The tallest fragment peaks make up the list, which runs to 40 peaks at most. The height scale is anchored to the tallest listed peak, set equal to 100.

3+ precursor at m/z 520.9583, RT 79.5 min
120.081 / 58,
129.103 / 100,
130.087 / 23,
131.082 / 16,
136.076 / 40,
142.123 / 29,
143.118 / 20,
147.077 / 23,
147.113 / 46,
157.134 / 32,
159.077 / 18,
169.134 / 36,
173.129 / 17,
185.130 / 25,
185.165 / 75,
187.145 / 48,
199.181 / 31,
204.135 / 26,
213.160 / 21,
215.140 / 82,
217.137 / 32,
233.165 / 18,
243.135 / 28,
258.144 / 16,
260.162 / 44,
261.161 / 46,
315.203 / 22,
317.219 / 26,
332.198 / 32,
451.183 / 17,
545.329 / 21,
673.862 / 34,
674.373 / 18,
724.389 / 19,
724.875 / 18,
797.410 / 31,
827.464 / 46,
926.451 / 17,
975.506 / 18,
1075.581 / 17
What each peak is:
129.10 y1-18
215.14 b2
187.15 y3^2
147.11 y1
673.86 y12^2
130.09 y1-17
724.39 y13^2
Rank 1: ITSADNSEIKELLK, more likely than not

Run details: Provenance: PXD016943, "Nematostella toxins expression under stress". Sample source (organism): Nematostella vectensis. The sample: material: whole polyps (3 females pooled); strain: North Carolina population; treatment: control (20 °C, normal conditions). Proteolysis was carried out with trypsin. The peptide ions were fragmented by HCD; the mass spectrometer was Q Exactive.